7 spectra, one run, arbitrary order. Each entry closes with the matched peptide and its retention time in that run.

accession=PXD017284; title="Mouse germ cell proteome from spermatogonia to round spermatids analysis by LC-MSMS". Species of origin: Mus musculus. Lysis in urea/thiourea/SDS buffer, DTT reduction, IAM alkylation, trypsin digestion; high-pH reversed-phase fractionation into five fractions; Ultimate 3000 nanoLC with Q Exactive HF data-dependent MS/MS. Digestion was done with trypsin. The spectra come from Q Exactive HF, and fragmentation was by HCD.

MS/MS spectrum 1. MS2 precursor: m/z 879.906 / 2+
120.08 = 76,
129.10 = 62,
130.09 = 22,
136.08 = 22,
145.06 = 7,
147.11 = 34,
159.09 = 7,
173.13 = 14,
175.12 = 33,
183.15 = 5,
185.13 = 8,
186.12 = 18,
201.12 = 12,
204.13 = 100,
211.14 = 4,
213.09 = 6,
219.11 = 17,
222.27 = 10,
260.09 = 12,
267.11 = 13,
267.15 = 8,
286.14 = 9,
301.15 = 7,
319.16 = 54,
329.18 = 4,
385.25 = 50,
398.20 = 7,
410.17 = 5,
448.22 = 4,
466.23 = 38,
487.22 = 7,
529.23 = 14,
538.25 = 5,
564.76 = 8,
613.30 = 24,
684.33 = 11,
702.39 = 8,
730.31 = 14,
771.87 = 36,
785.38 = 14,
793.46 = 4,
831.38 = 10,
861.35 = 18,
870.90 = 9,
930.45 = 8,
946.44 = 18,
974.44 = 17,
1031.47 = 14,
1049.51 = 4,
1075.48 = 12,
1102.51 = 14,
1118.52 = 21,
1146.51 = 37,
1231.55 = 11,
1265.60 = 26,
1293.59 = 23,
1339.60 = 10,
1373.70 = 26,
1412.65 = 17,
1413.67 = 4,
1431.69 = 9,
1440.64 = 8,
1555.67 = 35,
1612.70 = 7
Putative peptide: TDNRGGEMITAFFDGK
Est. probability: 0.99
Competing matches: none
Assignments:
imm(F) 120.08
y1-H2O 129.10
y1-NH3 130.09
y1 147.11
y2-H2O 186.12
y2 204.13
AF internal 219.11
y3-H2O 301.15
y3 319.16
FFD internal 410.17
y4-H2O 448.22
y4 466.23
b4 487.22
b10-H2O²⁺ 529.23
b10²⁺ 538.25
b11-H2O²⁺ 564.76
y5 613.30
y6 684.33
b7 730.31
y14²⁺ 771.87
y7 785.38
b8 861.35
prec-H2O²⁺ 870.90
a9 946.44
b9 974.44
b10 1075.48
a11 1118.52
b11 1146.51
a12 1265.60
b12 1293.59
a13 1412.65
b13 1440.64
b14 1555.67
b15 1612.70
Eluted at 74.2 min

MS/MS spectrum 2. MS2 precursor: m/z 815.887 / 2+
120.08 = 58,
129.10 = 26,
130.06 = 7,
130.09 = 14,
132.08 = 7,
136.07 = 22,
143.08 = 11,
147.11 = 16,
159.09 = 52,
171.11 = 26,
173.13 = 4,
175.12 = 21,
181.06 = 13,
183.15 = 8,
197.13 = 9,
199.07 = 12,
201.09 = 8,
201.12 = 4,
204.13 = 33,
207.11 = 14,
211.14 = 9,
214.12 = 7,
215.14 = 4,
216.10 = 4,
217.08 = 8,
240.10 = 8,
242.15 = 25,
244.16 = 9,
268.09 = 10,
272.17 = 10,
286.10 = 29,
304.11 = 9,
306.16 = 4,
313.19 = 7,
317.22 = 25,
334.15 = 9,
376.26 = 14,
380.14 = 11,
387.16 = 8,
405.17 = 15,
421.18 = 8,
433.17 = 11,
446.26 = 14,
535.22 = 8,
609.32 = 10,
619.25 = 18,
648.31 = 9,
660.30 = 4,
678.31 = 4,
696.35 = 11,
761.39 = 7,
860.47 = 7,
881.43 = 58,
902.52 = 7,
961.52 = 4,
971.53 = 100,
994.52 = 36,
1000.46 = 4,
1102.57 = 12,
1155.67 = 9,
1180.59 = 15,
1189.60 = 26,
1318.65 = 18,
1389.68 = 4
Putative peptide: ESSFWLGQSYEIGK
Est. probability: 0.99
Competing matches: none
Assignments:
imm(F) 120.08
y1-H2O 129.10
y1-NH3 130.09
imm(Y) 136.07
y1 147.11
imm(W) 159.09
b2-H2O 199.07
y2 204.13
QS internal 216.10
b2 217.08
b3-H2O 286.10
b3 304.11
FW-CO internal 306.16
y3 317.22
FW internal 334.15
SYE internal 380.14
SFW internal 421.18
b4-H2O 433.17
y4 446.26
y5 609.32
b5-H2O 619.25
y6 696.35
y8 881.43
y9 994.52
y10 1180.59
Probably mixed in: VAAAESMPLLLEC(+57.02)AR (2+, m/z 815.91): b2 171.11, y1 175.12, b3 242.15, b4 313.19, y4 535.22, y5 648.31, b7 660.30, y6 761.39, y8 971.53, y9 1102.57, y10 1189.60, y11 1318.65, y12 1389.68
Eluted at 73.3 min

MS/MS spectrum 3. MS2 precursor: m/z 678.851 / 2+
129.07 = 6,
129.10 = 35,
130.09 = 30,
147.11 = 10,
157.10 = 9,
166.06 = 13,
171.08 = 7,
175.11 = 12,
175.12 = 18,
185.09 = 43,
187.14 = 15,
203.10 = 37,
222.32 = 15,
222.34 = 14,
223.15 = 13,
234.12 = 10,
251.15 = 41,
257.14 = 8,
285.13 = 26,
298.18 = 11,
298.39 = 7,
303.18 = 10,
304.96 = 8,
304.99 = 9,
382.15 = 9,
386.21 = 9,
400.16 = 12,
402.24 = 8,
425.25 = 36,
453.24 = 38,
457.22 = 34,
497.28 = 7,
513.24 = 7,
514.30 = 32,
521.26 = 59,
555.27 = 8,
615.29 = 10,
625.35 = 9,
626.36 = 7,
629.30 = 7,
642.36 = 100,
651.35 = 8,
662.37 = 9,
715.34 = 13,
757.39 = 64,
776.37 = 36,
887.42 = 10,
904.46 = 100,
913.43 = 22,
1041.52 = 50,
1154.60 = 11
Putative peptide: TTLHFDQPNRK
Est. probability: 0.99
Competing matches: none
Assignments:
y1-H2O 129.10
y1-NH3 130.09
y1 147.11
a2 175.11
b2-H2O 185.09
b2 203.10
LH-CO internal 223.15
LH internal 251.15
HF-CO internal 257.14
HF internal 285.13
b3-H2O 298.18
HFD internal 400.16
a4 425.25
b4 453.24
y4-NH3 497.28
LHFD internal 513.24
y4 514.30
y8²⁺ 521.26
y5-NH3 625.35
y5 642.36
b6 715.34
y6 757.39
y7-NH3 887.42
y7 904.46
y8 1041.52
y9 1154.60
Eluted at 23.8 min

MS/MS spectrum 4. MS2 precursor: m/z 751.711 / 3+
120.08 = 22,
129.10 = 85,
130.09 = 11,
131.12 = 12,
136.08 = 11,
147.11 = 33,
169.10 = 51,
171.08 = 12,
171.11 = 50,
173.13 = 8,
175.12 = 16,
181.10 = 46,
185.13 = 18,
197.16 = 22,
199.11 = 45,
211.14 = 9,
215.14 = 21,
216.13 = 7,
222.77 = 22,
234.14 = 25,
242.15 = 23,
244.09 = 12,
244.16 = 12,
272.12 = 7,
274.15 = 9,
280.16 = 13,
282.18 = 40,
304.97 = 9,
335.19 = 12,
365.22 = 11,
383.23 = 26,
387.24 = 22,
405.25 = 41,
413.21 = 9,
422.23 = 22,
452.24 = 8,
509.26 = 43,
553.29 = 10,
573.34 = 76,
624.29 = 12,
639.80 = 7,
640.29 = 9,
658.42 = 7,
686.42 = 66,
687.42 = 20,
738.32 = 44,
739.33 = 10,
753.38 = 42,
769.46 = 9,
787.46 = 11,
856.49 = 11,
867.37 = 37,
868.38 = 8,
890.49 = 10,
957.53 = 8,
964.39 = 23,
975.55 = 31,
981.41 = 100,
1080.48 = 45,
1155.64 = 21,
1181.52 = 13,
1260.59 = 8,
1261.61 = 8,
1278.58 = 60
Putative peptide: KYLPAITSTPTVNENDSSTSK
Est. probability: 0.99
Competing matches: none
Assignments:
y1-H2O 129.10
y1-NH3 130.09
imm(Y) 136.08
y1 147.11
PA internal 169.10
TP-CO internal 171.11
TP-H2O internal 181.10
AI internal 185.13
TP internal 199.11
LP internal 211.14
IT internal 215.14
y2-H2O 216.13
y2 234.14
NE internal 244.09
b2-H2O 274.15
LPA internal 282.18
y3 335.19
PAIT internal 383.23
b3-H2O 387.24
b3 405.25
y4 422.23
y5 509.26
b5 573.34
y6 624.29
y12²⁺ 639.80
a6 658.42
b6 686.42
y7 738.32
b7-H2O 769.46
b7 787.46
b8-H2O 856.49
y8 867.37
b9-H2O 957.53
y9-NH3 964.39
b9 975.55
y9 981.41
y10 1080.48
b11-H2O 1155.64
y11 1181.52
y12 1278.58
Eluted at 43.1 min

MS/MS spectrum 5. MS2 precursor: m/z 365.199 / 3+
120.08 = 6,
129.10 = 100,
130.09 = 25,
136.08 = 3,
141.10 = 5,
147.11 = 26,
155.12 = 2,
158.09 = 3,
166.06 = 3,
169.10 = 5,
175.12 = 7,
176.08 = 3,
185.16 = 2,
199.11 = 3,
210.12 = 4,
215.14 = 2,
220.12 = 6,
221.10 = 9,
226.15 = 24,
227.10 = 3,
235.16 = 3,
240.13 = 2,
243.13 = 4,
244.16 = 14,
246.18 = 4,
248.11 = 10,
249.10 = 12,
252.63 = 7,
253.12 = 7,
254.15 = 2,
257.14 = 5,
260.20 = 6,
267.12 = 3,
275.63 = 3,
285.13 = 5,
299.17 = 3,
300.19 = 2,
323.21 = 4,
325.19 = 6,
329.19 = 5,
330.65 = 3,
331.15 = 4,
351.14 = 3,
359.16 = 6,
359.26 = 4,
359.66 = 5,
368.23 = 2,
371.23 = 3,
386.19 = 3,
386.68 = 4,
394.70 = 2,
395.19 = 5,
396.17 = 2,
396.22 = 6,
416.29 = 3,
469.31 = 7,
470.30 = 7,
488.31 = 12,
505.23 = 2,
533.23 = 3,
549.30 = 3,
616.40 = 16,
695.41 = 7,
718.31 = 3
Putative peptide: QHFHQGVIK
Est. probability: 0.99
Competing matches: none
Assignments:
imm(F) 120.08
y1-H2O 129.10
y1-NH3 130.09
y1 147.11
b2-H2O 248.11
b2-NH3 249.10
y2 260.20
b4-NH3²⁺ 267.12
b4²⁺ 275.63
b5-H2O²⁺ 330.65
b5-NH3²⁺ 331.15
b6-H2O²⁺ 359.16
y3 359.26
b6-NH3²⁺ 359.66
b3-H2O 395.19
b3-NH3 396.17
y4 416.29
b4-NH3 533.23
b6-NH3 718.31
Eluted at 16.9 min

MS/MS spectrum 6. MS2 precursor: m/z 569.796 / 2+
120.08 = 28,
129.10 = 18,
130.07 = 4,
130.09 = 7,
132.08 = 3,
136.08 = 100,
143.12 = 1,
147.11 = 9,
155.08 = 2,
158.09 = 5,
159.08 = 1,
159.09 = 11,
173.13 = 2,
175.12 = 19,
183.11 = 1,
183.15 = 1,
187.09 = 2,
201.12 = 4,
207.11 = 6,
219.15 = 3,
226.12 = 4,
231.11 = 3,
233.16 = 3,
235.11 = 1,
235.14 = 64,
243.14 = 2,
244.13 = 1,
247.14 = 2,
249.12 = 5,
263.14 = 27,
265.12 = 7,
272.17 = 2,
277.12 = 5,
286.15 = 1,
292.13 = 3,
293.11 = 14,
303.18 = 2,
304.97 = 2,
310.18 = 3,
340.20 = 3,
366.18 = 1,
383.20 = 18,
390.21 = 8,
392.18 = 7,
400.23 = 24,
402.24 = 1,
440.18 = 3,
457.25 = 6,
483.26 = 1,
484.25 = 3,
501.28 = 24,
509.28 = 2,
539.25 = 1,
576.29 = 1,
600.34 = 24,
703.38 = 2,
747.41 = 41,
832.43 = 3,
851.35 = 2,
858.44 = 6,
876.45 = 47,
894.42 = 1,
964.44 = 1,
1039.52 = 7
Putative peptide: VYEFVTPGAR
Est. probability: 0.99
Competing matches: none
Assignments:
imm(F) 120.08
imm(Y) 136.08
PG internal 155.08
y1-NH3 158.09
VT-CO internal 173.13
y1 175.12
VT-H2O internal 183.11
VT internal 201.12
FV-CO internal 219.15
PGA internal 226.12
a2 235.14
FV internal 247.14
EF-CO internal 249.12
b2 263.14
YE-CO internal 265.12
EF internal 277.12
y3-NH3 286.15
YE internal 293.11
y3 303.18
y4-NH3 383.20
b3 392.18
y4 400.23
YEF internal 440.18
y5-H2O 483.26
y5-NH3 484.25
y5 501.28
b4 539.25
y6 600.34
y7 747.41
y8-H2O 858.44
y8 876.45
y9 1039.52
Eluted at 47.4 min

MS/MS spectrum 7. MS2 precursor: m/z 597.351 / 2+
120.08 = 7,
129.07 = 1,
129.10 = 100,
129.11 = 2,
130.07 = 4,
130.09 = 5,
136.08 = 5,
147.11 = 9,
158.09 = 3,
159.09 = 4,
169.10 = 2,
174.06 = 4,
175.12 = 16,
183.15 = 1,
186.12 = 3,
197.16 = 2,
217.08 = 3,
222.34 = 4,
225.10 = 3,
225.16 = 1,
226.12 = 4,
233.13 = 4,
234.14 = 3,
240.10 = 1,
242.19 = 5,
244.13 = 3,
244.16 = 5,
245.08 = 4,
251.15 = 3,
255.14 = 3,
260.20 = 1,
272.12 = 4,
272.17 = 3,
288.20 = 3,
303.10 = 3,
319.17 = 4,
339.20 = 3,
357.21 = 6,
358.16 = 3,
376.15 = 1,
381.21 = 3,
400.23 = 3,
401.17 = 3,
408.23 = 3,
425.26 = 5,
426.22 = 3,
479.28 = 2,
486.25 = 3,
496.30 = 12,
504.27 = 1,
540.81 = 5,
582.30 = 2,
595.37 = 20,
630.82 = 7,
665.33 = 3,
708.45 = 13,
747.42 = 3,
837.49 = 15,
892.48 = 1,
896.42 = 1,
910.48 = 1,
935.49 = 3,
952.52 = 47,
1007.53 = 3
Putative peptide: LKDEIVAHLR
Est. probability: 0.99
Competing matches: none
Assignments:
y1-NH3 158.09
y1 175.12
DE-CO internal 217.08
b2-NH3 225.16
b2 242.19
KD internal 244.13
DE internal 245.08
HL internal 251.15
y2 288.20
b3-H2O 339.20
b3 357.21
DEI internal 358.16
y3-NH3 408.23
y3 425.26
b4 486.25
y4 496.30
y9²⁺ 540.81
y5 595.37
y6 708.45
y7 837.49
y8-NH3 935.49
y8 952.52
Eluted at 33.5 min